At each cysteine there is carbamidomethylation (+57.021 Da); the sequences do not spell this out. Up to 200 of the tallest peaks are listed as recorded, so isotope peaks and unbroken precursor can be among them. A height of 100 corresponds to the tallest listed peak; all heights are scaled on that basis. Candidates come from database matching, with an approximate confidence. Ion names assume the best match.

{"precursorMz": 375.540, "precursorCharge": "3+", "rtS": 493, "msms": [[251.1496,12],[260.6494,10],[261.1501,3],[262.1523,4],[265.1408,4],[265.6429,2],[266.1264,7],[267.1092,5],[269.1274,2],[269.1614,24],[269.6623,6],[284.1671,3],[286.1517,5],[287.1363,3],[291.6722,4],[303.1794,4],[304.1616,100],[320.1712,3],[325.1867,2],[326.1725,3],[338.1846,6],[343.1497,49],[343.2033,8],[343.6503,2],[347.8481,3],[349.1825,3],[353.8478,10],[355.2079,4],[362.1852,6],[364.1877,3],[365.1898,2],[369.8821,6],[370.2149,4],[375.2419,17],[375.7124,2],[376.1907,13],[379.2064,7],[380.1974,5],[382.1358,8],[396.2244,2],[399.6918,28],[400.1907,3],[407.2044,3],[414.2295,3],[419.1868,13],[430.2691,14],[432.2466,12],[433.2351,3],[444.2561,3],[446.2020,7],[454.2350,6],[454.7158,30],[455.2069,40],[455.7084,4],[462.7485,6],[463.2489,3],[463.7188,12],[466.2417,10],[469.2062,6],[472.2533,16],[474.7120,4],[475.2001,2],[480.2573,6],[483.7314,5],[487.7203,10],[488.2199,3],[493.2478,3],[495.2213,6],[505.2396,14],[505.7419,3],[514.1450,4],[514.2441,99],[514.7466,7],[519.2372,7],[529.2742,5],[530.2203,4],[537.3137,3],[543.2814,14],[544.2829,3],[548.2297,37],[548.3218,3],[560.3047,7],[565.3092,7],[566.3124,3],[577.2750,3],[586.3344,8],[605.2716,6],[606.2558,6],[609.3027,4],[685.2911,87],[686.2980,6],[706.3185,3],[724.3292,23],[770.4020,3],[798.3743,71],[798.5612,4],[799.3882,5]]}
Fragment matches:
432.25  y4
560.30  y5 +Q
462.75  y8++ +HQV
338.18  b3 +SLH
466.24  b4 +Q
565.31  b5 +V
543.28  y5-NH3
770.40  y7-NH3
454.24  y8-NH3++
320.17  b3-H2O
537.31  a5
463.25  y8++ 13C
544.28  y5-NH3 13C
566.31  b5 13C
Top candidate: SLHQVQSTPK
Reliability: 90%
Other candidates: none
Mods: none
Molecular formula: C48H81N15O16
Calculated monoisotopic mass: 1123.5986 Da
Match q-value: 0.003
Residues whose order the peaks leave open: S1-L2, S7-K10
Probably co-isolated: VTQLHEDER [z=3] - y2 304.16, y3 419.19, y4 548.23, y5 685.29, y6 798.37

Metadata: The sample material stems from Myxococcus xanthus. The study asks how the diguanylate cyclase DmxA is recruited to the cell division site in Myxococcus xanthus and how its cytokinesis-timed c-di-GMP burst yields phenotypically similar daughter cells. Proximity labelling with miniTurbo-tagged baits (DmxA, FtsK) versus an sfGFP-miniTurbo control was used in cephalexin-treated cells to find divisome partners. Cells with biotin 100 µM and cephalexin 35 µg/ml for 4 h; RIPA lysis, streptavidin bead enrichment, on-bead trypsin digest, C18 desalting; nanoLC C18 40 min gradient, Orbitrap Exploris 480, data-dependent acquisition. Sample conditions: material: cells; treatment: biotin 100 µM and cephalexin 35 µg/ml; time: 4 h; medium: 1% CTT liquid medium; extract: streptavidin enrichment of biotinylated proteins, on-bead tryptic digest. Protein cleavage by trypsin. Fragment spectra were generated by HCD and measured on Orbitrap Exploris 480.